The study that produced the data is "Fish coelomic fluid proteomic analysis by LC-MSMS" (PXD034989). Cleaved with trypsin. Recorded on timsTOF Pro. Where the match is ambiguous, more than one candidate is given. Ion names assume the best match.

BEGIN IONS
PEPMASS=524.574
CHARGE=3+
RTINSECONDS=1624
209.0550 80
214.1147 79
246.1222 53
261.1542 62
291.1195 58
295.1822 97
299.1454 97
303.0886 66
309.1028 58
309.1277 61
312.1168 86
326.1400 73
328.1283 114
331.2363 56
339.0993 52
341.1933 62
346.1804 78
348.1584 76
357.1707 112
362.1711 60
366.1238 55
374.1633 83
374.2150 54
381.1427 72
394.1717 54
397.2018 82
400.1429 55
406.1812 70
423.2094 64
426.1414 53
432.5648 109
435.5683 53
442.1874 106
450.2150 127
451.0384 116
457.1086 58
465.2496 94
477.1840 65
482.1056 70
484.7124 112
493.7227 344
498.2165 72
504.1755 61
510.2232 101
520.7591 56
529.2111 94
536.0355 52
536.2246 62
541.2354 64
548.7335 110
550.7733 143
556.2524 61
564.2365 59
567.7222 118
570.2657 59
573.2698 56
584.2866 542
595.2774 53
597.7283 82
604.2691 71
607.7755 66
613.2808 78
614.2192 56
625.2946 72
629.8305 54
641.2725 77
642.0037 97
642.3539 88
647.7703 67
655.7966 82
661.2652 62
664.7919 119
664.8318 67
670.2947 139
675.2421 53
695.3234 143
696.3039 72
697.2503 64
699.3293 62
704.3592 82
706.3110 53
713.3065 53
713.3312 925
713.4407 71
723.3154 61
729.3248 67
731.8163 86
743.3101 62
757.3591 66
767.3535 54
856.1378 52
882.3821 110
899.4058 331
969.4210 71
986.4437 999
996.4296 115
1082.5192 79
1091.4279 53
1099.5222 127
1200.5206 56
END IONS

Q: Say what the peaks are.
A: {"y3": 346.1804, "y5": 584.2866, "y6": 713.3312, "y6++": 357.1707, "y7": 899.4058, "y7++": 450.2150, "y8": 986.4437, "y8++": 493.7227, "y9": 1099.5222, "y10++": 607.7755, "y11++": 664.7919, "y6-H2O": 695.3234, "y6-NH3": 696.3039, "y6-H2O++": 348.1584, "y7-NH3": 882.3821, "y8-NH3": 969.4210, "y8-H2O++": 484.7124, "y9-NH3": 1082.5192, "y11-H2O++": 655.7966, "HNG internal": 309.1277}

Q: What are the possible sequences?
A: GSVNDISWETHNGR
Match confidence: very strong, 99%

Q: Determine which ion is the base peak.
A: The peak at m/z 986.4437 is assigned to y8, which represents the last 8 residues (SWETHNGR), charge 1+.

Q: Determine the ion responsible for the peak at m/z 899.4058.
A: It is y7 at m/z 899.4058: the last 7 residues (WETHNGR), charge 1+.

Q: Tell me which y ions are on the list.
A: y3, y5, y6, y7, y8, y9, y10 and y11.